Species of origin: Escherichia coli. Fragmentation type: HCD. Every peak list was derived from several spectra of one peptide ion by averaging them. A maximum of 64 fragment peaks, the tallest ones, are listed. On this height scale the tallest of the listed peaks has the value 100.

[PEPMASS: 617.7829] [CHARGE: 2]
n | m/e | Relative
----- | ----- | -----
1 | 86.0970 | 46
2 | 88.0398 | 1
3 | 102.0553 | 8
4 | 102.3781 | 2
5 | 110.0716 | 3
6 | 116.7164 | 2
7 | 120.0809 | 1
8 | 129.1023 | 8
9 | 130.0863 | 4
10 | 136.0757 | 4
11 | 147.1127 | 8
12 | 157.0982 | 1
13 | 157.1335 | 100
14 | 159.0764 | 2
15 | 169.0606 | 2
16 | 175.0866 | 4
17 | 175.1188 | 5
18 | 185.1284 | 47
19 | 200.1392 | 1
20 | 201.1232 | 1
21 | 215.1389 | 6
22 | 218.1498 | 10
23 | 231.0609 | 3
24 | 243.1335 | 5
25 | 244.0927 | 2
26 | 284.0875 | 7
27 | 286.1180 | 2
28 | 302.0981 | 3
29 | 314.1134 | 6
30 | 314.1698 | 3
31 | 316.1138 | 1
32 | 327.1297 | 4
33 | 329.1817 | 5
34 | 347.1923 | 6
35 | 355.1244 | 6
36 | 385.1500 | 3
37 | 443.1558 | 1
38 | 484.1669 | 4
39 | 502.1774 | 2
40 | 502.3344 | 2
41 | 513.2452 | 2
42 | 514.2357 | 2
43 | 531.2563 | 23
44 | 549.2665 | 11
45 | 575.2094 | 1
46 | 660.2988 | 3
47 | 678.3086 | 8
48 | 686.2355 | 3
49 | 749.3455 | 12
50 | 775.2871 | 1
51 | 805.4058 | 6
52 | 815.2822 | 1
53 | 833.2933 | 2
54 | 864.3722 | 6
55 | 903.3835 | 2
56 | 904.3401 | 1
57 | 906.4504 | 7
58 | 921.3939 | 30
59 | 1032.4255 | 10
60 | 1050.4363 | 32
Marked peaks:
a2	157.1335
b2	185.1284
immonium L/I	86.0970
y9	1050.4363
y8	921.3939
y4-H2O	531.2563
y6	749.3455
y4	549.2665
y2	218.1498
y9-H2O	1032.4255
y1	147.1127
y1-H2O	129.1023
immonium E	102.0553
y5	678.3086
internal EGD-H2O	284.0875
internal LE-CO	215.1389
y3	347.1923
y7	864.3722
internal LE	243.1335
y3-H2O	329.1817
y1-NH3	130.0863
b3	314.1698
y5-H2O	660.2988
internal EGD	302.0981
internal GDA	244.0927
y8-H2O	903.3835
y2-NH3	201.1232
immonium D	88.0398
y2-H2O	200.1392
internal DAE	316.1138
Ranking:
  ALEGDAEW(ox)EAK [99%]
Mods: oxidation on W8 | Formula: C53H79N13O21 | Monoisotopic mass: 1233.5513 Da | Bond coverage: 9 of 10 | Order taken from the database: A1-L2